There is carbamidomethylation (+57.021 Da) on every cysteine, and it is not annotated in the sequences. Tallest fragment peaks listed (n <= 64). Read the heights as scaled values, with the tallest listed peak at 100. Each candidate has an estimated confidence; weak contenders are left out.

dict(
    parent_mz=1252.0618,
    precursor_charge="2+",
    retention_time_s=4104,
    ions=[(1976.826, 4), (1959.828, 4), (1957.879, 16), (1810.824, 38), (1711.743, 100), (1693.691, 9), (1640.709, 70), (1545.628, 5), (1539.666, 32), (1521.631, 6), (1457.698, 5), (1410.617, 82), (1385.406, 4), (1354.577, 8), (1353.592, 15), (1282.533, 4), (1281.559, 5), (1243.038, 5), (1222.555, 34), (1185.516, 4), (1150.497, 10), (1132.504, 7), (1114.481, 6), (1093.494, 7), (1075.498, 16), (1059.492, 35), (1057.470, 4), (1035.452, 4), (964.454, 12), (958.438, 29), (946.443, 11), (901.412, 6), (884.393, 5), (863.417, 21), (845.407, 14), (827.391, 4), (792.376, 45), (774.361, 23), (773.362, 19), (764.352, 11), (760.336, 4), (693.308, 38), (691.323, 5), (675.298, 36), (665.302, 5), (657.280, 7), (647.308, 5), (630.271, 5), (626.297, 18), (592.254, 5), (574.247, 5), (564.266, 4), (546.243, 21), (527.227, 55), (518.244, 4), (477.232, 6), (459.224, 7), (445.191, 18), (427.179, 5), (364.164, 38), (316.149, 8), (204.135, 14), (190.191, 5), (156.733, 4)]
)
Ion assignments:
204.135  y2
364.164  y3
527.227  y4
626.297  y5
773.362  y6
901.412  y7
958.438  y8
1059.492  y9
1222.555  y10
1353.592  y11
1410.617  y12
1539.666  y13
1640.709  y14
1711.743  y15
1810.824  y16
1957.879  y17
316.149  b3
445.191  b4
546.243  b5
693.308  b6
792.376  b7
863.417  b8
964.454  b9
1093.494  b10
1281.559  b12
884.393  y7-NH3
1521.631  y13-H2O
427.179  b4-H2O
675.298  b6-H2O
774.361  b7-H2O
845.407  b8-H2O
946.443  b9-H2O
1075.498  b10-H2O
1132.504  b11-H2O
518.244  a5
1243.038  prec-H2O++
477.232  internal-VETF
Proposed sequence: TDVETFVATEGMYTGQFVYCGK - high
Theoretical neutral mass: 2502.1083 Da
Backbone bonds with an ion: 18 of 21
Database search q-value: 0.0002
Protein match: Large ribosomal subunit protein uL2C (rpl803, P0CT72)
Species: Schizosaccharomyces pombe

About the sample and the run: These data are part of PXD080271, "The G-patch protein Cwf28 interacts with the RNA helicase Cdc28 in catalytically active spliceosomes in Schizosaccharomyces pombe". Sample species: Schizosaccharomyces pombe. Digest: trypsin. Acquisition details: instrument LTQ Orbitrap Elite, fragmentation HCD.